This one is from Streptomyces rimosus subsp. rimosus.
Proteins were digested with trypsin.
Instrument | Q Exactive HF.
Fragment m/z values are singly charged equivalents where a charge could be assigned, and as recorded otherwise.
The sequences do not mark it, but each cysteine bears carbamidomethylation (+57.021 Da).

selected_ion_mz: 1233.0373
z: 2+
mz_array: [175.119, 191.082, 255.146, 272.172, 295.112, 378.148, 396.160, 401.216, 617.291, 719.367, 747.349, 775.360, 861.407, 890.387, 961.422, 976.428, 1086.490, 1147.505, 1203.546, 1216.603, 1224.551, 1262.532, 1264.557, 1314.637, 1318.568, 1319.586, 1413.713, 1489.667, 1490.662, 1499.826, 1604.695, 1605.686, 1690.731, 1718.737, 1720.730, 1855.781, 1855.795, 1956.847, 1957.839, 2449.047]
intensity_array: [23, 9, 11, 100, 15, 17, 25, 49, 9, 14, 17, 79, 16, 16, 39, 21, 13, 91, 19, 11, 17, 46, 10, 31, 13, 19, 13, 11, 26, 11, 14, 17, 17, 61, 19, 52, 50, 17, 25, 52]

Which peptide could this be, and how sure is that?
1. YMTLTHNDNIDWADSATDEPR (confident)

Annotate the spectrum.
272.172  y2
1147.505  y10
775.360  y7
1718.737  y15
1855.781  y16
401.216  y3
1262.532  y11
961.422  y9
1957.839  y17 iso1
396.160  b3
175.119  y1
976.428  b8
1203.546  b10
1605.686  y14 iso1
747.349  b6
378.148  b3-H2O
1956.847  y17
1690.731  b14
890.387  y8
861.407  b7
295.112  b2
1604.695  y14
1318.568  b11
1489.667  y13
255.146  y2-NH3
617.291  y5

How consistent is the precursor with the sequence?
Calculated m/z 1233.0373 implies an error of 0.0 ppm.

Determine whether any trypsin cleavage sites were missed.
It has none.

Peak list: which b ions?
b2, b3, b6, b7, b8, b10, b11 and b14.

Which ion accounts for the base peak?
Peak m/z 272.172 -> y2: the last 2 residues (PR), charge 1+.